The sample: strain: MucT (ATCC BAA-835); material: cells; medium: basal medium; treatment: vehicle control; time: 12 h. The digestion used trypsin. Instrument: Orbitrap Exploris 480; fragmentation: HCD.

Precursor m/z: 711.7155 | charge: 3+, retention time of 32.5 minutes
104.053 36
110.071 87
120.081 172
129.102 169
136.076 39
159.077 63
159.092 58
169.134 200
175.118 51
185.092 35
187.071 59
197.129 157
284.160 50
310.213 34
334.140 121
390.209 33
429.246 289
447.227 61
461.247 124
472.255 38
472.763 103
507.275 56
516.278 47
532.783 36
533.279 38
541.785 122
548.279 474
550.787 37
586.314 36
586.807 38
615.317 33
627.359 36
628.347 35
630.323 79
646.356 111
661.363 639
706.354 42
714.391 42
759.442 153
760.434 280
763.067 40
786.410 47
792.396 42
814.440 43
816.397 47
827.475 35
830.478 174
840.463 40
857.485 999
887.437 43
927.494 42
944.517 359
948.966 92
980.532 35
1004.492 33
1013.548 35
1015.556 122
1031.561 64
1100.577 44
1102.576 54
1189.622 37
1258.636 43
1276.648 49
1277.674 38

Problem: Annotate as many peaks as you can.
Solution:
y8+: 857.485
y6+: 661.363
y5+: 548.279
b9+: 944.517
y8++: 429.246
y7+: 760.434
int. PV-CO: 169.134
b8+: 830.478
F immonium: 120.081
int. PV: 197.129
b7+: 759.442
y4+: 461.247
y10+: 1015.556
b3+: 334.140
b6+: 646.356
b9++: 472.763
b13-NH3++: 630.323
b10+: 1031.561
a2+: 159.077
b4+: 447.227
b2+: 187.071
b10-H2O++: 507.275
y11+: 1102.576
y1+: 175.118
int. SPV: 284.160
b13+: 1276.648
b10++: 516.278
b11-H2O+: 1100.577
b13-H2O+: 1258.636
b9-NH3+: 927.494
y8-NH3+: 840.463
b12-NH3++: 586.807
b12+: 1189.622
b11-H2O++: 550.787
b12-H2O++: 586.314
b10-H2O+: 1013.548
b6-H2O+: 628.347
int. SP: 185.092
int. PVI: 310.213
y3+: 390.209

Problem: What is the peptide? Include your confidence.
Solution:
1. ADFLKAIANSSASPVISAQSR | firm

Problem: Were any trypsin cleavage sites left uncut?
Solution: 1 missed, following K5.

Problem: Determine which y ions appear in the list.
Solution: y1, y3, y4, y5, y6, y7, y8, y10 and y11.

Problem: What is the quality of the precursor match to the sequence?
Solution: The theoretical m/z is 711.7148, which gives an error of +1.0 ppm.